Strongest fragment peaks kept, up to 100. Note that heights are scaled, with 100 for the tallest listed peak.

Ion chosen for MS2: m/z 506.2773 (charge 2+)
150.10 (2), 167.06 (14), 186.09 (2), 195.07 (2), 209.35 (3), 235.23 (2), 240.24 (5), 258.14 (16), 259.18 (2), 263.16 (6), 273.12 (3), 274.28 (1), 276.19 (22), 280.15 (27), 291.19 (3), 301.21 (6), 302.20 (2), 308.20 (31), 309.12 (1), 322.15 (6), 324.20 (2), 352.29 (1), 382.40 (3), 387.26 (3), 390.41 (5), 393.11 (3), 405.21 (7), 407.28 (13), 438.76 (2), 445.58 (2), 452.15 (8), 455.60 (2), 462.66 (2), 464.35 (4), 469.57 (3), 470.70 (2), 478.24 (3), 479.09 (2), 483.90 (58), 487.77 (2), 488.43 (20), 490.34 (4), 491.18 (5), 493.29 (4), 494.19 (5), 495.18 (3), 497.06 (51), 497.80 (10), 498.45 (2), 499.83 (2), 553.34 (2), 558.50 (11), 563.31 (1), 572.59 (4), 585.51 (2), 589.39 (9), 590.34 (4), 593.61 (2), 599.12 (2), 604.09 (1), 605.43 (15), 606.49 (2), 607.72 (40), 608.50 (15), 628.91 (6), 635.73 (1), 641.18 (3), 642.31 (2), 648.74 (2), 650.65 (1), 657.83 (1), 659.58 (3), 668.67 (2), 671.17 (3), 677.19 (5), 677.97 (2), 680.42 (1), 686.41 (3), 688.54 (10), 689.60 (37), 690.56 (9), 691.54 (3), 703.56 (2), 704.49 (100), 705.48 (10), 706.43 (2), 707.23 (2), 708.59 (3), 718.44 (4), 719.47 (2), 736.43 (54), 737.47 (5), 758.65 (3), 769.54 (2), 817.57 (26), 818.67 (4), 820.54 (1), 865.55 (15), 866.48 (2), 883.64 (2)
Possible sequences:
  [Carbamidomethyl]-HLVTVEEK	moderate
  H[Carbamidomethyl]LVTVEEK	very low
Protein's organism: Staphylococcus aureus
Labelled peaks (best match): [(276.19, "y2"), (405.21, "y3"), (605.43, "y5"), (704.49, "y6"), (817.57, "y7"), (195.07, "b1"), (308.20, "b2"), (407.28, "b3"), (736.43, "b6"), (865.55, "b7"), (258.14, "y2-H2O"), (387.26, "y3-H2O"), (686.41, "y6-H2O"), (490.34, "b4-H2O"), (589.39, "b5-H2O"), (718.44, "b6-H2O"), (167.06, "a1"), (280.15, "a2"), (497.06, "precursor-H2O++"), (590.34, "b5-H2O isotope"), (606.49, "y5 isotope"), (705.48, "y6 isotope"), (719.47, "b6-H2O isotope"), (737.47, "b6 isotope"), (818.67, "y7 isotope"), (866.48, "b7 isotope")]

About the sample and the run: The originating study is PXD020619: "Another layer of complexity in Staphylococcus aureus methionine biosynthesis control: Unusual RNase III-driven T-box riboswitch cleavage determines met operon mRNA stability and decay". Sample: Staphylococcus aureus subsp. aureus str. Newman. Digestion protease: trypsin. The fragmentation method was CID. Low-resolution MS/MS; allow 0.5 m/z on fragment masses.